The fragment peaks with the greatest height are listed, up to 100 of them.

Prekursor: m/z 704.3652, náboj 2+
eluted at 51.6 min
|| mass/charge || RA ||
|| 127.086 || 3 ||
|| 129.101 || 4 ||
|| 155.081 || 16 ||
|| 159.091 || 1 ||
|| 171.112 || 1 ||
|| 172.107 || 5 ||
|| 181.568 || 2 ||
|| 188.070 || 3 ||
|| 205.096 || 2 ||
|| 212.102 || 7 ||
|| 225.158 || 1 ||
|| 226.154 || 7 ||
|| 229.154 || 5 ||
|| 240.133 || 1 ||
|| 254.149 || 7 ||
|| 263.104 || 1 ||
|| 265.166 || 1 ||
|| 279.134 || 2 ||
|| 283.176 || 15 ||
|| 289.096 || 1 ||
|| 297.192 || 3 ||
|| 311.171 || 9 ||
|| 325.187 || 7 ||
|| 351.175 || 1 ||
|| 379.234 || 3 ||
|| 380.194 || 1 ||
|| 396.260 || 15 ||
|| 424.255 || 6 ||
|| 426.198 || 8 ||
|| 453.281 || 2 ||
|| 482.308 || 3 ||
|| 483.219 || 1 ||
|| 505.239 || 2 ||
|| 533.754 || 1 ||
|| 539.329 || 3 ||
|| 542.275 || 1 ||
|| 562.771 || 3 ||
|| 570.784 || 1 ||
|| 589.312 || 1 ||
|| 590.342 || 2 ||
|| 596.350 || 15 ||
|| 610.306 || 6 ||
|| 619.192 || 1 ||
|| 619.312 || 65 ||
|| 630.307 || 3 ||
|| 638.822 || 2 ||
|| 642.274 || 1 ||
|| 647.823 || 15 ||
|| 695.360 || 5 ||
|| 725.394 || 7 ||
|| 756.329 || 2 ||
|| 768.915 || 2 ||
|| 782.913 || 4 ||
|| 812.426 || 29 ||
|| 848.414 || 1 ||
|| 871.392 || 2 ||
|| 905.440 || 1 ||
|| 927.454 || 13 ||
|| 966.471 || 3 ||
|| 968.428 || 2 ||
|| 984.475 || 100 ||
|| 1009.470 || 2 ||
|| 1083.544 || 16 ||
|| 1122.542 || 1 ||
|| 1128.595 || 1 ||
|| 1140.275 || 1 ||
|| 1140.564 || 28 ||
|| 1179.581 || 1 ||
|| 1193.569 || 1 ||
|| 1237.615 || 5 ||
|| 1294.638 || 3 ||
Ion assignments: {"y2": 229.154, "y4": 482.308, "y5": 539.329, "y6": 596.350, "y7": 725.394, "y8": 812.426, "y9": 927.454, "y10": 984.475, "y11": 1083.544, "y11 2+": 542.275, "y12": 1140.564, "y12 2+": 570.784, "y13": 1237.615, "y13 2+": 619.312, "y14": 1294.638, "y14 2+": 647.823, "b2": 171.112, "b4": 325.187, "b5": 424.255, "b13": 1179.581, "b14 2+": 638.822, "y10-H2O": 966.471, "y13-H2O 2+": 610.306, "b14-NH3 2+": 630.307, "a4": 297.192, "a5": 396.260, "parent-H2O 2+": 695.360, "int GP-CO": 127.086, "int GP": 155.081, "int GPG": 212.102, "int PGV": 254.149, "int GPGV": 311.171, "int PGVGD": 426.198}
Ranked matches:
  LGPGVGDSEGGPRPL, probability 99%
PTMs: none
Calculated monoisotopic mass: 1406.7154 Da
Explained intensity: 82%
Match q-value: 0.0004
Protein match: Protein kinase C gamma type (PRKCG, P05129)
Location: 4-18
Protein's organism: Homo sapiens
Measured neutral mass: 1406.716 Da
Termini: one end was not made by the enzyme
Residues whose order the peaks leave open: P12-R13

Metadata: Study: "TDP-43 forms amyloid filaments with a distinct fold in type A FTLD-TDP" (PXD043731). Taxonomy: Homo sapiens. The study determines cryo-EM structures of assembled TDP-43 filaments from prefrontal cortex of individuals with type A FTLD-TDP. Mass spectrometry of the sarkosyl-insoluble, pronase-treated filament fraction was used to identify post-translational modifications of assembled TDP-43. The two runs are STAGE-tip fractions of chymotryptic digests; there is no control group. Digest: chymotrypsin. Note that the data were acquired on Orbitrap Eclipse with HCD fragmentation.